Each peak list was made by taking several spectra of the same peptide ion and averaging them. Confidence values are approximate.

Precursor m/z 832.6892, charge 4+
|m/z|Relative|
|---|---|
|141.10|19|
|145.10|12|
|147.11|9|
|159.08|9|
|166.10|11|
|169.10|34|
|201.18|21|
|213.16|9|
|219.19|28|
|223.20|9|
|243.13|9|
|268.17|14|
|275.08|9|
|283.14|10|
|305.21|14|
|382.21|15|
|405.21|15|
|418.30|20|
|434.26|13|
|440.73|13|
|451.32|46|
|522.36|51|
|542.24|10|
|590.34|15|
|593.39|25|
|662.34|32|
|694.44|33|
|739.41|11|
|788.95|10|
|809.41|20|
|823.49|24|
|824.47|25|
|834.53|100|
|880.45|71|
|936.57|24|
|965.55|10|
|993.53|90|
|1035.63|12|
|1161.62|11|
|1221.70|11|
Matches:
1. (itraq8)-ENNFALPAVNC(cam)VGTDSIN(deam)AVLETAAK(itraq8), likely
2. (itraq8)-ENNFALPAVN(deam)C(cam)VGTDSINAVLETAAK(itraq8), long shot
Protein: Fructose-bisphosphate aldolase class 2 (fbaA, P0AB71) | Residues: 27-52 | Species: Escherichia coli
Interpreted peaks under the best match:
993.53,b6
880.45,b5
522.36,y2
451.32,y1
169.10,PA internal
694.44,y4
662.34,b3
593.39,y3
823.49,y5
936.57,y6
809.41,b4
141.10,PA-CO internal
382.21,PAVN internal
305.21,intact tag
268.17,PAV internal
434.26,b1
1035.63,y7
1221.70,y9
1161.62,b8
542.24,PAVNC(cam) internal
159.08,GT internal
243.13,LE internal
213.16,VL internal
275.08,NC(cam) internal

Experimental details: The sample was prepared from Escherichia coli. Which fragmentation method? HCD.